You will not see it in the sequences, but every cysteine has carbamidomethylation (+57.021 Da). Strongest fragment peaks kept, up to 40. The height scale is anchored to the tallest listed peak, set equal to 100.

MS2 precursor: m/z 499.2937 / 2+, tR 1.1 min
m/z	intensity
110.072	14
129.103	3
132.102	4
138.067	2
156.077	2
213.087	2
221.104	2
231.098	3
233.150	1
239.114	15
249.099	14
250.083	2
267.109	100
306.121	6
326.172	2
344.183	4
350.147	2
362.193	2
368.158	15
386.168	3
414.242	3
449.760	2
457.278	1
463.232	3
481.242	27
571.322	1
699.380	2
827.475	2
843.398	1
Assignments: 457.278 (y4), 571.322 (y5 +N), 699.380 (y6 +Q), 827.475 (y7 +K), 414.242 (y7^2), 449.760 (y8^2 +A), 129.103 (y1-H2O)
Sequences that fit:
  VAKQNPNVK (strong, 90%)
Modified residues: none
Molecular formula: C43H76N14O13
Mass error: +1.2 ppm
Cleavages seen: 5 of 8
Organism: Homo sapiens

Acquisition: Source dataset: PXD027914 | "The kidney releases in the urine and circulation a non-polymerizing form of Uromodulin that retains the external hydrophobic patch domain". Origin (species): Homo sapiens. Recorded for this sample: method: Orbitrap Fusion Lumos, chymotrypsin digest, EThcD. Cleaved with chymotrypsin. Note that fragmentation was by HCD.